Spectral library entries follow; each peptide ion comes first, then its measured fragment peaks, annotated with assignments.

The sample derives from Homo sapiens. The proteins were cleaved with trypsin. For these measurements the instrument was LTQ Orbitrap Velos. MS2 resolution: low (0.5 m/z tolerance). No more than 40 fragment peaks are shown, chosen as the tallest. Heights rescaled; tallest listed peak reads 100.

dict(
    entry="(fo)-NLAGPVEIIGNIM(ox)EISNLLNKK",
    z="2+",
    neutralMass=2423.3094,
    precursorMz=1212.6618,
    mz_array=np.array([580.54, 615.59, 691.54, 709.59, 816.76, 822.63, 929.72, 939.39, 989.52, 1009.78, 1018.11, 1040.69, 1058.87, 1074.10, 1124.86, 1141.94, 1143.02, 1172.31, 1181.09, 1181.91, 1220.01, 1254.73, 1325.50, 1369.10, 1409.13, 1426.06, 1427.15, 1433.01, 1475.35, 1490.05, 1491.10, 1539.13, 1540.30, 1586.11, 1603.15, 1604.09, 1716.41, 1718.43, 1845.54, 1846.49]),
    intensity_array=np.array([7, 7, 8, 13, 22, 7, 11, 7, 19, 6, 8, 8, 13, 7, 10, 25, 9, 10, 100, 23, 9, 7, 10, 8, 10, 29, 18, 11, 7, 27, 21, 16, 16, 11, 22, 7, 10, 8, 10, 11]),
    assignment=["b6", "y5", "b7-H2O", "b7", "y7", "b8", "y8", "", "", "", "", "", "y9", "", "", "y21 2+", "", "", "", "", "b12", "", "", "", "", "", "", "y12", "", "y13", "y13 13C", "", "", "y14-NH3", "y14", "y14 13C", "", "", "", ""]
)
Chance of being right: 90%